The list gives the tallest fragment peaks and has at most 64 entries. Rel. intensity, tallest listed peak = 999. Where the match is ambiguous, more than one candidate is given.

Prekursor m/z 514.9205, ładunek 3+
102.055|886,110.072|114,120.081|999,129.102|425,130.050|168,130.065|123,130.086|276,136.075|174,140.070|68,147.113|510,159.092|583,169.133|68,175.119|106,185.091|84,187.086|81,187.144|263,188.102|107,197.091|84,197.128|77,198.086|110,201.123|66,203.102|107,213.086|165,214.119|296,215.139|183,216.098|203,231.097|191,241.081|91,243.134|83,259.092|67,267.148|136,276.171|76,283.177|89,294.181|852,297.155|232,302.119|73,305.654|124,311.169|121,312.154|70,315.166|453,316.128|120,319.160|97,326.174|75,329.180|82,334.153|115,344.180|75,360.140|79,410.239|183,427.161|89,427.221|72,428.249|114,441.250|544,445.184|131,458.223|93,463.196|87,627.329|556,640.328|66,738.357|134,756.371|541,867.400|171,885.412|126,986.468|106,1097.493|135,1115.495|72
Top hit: VNTLETEEWFFK
Confidence: 0.99
Modifications: none
Molecular formula: C73H103N15O22
Theoretical neutral mass: 1541.7402 Da
Matched intensity: 86%
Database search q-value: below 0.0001
Protein match: Tyrosine-protein kinase Lyn (Lyn, P25911)
Observed mass: 1541.740 Da
Marked peaks: 147.113 -> y1, 294.181 -> y2, 441.250 -> y3, 627.329 -> y4, 756.371 -> y5, 885.412 -> y6, 986.468 -> y7, 1115.495 -> y8, 214.119 -> b2, 315.166 -> b3, 428.249 -> b4, 129.102 -> y1-H2O, 130.086 -> y1-NH3, 276.171 -> y2-H2O, 305.654 -> y4-NH3 2+, 738.357 -> y5-H2O, 867.400 -> y6-H2O, 1097.493 -> y8-H2O, 197.091 -> b2-NH3, 297.155 -> b3-H2O, 410.239 -> b4-H2O, 640.328 -> b6-H2O, 187.144 -> int TL-CO, 188.102 -> int NT-CO, 197.128 -> int TL-H2O, 198.086 -> int NT-H2O, 203.102 -> int ET-CO, 213.086 -> int ET-H2O, 215.139 -> int TL, 216.098 -> int NT, 231.097 -> int ET, 241.081 -> int EE-H2O, 243.134 -> int LE, 259.092 -> int EE, 311.169 -> int NTL-H2O, 316.128 -> int EW, 329.180 -> int NTL, 334.153 -> int WF, 344.180 -> int TLE, 360.140 -> int ETE, 445.184 -> int EWF-H2O, 458.223 -> int NTLE, 463.196 -> int EWF, 102.055 -> E immonium, 120.081 -> F immonium, 159.092 -> W immonium

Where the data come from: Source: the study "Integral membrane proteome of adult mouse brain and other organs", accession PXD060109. The sample under study is from Mus musculus. Conditions of this sample: genotype: wild type; material: spleen; extract: integral membrane fraction (carbonate-extracted); time: adult. The enzyme used for digestion was trypsin.